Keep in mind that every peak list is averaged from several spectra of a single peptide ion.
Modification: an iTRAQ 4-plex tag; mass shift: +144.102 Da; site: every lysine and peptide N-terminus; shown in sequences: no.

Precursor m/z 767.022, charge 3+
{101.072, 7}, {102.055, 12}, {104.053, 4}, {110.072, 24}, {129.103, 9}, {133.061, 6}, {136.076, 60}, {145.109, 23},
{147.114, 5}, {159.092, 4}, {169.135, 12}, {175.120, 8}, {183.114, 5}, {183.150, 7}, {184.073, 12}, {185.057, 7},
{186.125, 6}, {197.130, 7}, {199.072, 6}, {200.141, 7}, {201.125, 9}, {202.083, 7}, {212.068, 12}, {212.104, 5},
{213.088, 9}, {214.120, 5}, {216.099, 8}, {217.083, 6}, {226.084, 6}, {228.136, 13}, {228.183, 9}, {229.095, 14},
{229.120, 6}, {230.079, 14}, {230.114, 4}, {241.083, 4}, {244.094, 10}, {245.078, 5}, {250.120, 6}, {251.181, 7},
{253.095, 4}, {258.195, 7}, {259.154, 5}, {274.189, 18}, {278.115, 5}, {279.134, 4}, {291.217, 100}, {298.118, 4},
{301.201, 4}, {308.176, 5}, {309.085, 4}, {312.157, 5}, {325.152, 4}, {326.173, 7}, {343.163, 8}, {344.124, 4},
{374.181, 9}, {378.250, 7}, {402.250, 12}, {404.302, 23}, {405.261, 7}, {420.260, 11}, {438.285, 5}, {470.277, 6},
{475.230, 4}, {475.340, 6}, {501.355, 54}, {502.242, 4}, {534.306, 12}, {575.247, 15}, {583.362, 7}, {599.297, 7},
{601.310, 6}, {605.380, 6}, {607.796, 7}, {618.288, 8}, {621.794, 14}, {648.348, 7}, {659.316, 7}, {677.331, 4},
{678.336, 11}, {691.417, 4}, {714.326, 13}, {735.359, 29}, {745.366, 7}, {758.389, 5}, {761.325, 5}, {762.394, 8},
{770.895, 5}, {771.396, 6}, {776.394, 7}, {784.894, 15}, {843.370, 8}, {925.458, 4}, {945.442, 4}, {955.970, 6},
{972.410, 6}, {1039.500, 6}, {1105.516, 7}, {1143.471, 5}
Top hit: YYQDEEGNFNS(ph)NIPIK
ID confidence: very high
Modifications: phosphorylation on S11
Elemental formula: C94[13C]6H148N23[15N]2O35P
Matched intensity: 35%
Bond coverage: 9 of 15
Fragment ions: 291.217 y1, 136.076 imm Y, 501.355 y3, 145.109 whole tag, 404.302 y2, 274.189 y1-NH3, 714.326 b4, 102.055 imm E, 843.370 b5, 599.297 b3, 101.072 imm Q, 251.181 y3^2, 972.410 b6, 1143.471 b8, 308.176 b1

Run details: The biological material was derived from Plasmodium falciparum. Precursor fragmentation: HCD.